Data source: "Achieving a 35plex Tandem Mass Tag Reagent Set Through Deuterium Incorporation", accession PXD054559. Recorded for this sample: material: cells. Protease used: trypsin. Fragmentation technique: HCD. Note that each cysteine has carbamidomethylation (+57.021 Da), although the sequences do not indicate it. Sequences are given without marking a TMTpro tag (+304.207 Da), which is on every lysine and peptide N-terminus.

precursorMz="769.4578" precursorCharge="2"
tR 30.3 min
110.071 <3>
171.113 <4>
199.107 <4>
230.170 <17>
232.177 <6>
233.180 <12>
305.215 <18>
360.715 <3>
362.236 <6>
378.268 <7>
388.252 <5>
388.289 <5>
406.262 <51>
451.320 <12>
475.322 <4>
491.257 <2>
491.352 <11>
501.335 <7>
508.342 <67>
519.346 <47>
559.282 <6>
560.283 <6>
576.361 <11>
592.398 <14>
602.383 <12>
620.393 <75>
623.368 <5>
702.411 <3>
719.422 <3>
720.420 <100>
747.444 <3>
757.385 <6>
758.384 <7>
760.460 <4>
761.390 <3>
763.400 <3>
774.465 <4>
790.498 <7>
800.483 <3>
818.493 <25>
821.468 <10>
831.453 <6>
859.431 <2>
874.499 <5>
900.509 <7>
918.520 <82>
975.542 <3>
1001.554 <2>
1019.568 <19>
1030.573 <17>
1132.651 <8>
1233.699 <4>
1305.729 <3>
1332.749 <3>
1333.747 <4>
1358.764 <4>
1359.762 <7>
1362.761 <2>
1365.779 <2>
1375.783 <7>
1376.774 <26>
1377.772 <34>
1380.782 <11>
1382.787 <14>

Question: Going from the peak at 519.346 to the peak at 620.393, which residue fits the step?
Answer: They sit 101.047 apart, and that matches threonine (T) (residue mass 101.048).

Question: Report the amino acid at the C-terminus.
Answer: Lysine, symbol K.

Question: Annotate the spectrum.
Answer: 451.320: y1+ | 508.342: y2+ | 623.368: y3+ | 720.420: y4+ | 360.715: y4++ | 821.468: y5+ | 918.520: y6+ | 1019.568: y7+ | 1132.651: y8+ | 406.262: b1+ | 519.346: b2+ | 620.393: b3+ | 818.493: b5+ | 1030.573: b7+ | 702.411: y4-H2O+ | 900.509: y6-H2O+ | 1001.554: y7-H2O+ | 501.335: b2-H2O+ | 602.383: b3-H2O+ | 800.483: b5-H2O+ | 378.268: a1+ | 491.352: a2+ | 592.398: a3+ | 790.498: a5+ | 171.113: int(TP-CO) | 199.107: int(TP) | 305.215: cleaved tag

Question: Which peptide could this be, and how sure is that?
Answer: {"TLTPTPDGK": "99%"}